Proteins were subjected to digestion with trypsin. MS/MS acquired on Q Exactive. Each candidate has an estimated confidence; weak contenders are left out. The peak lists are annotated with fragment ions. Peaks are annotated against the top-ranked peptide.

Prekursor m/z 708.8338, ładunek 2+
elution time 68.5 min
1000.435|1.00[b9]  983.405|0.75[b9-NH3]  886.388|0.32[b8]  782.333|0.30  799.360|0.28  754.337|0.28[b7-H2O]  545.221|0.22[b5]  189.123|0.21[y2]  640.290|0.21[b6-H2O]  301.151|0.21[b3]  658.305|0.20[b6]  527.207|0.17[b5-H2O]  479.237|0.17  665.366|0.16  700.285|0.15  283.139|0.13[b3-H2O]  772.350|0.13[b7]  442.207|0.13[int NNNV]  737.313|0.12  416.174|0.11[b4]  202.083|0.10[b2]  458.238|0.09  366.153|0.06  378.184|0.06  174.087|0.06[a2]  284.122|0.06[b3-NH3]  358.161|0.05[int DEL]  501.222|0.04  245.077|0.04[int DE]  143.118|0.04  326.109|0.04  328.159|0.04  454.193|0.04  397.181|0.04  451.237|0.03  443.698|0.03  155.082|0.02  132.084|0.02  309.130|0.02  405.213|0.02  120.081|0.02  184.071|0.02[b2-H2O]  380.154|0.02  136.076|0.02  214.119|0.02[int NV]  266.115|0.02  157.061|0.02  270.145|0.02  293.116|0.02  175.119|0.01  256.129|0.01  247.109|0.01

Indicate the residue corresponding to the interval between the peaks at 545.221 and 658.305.
Gap: 113.084 | Match: leucine or isoleucine (L/I) | Residue mass: 113.084

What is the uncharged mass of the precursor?
(m/z − 1.00728) × 2 = 1415.653 Da.

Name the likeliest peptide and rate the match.
NSVDELNNNVEAV (99%)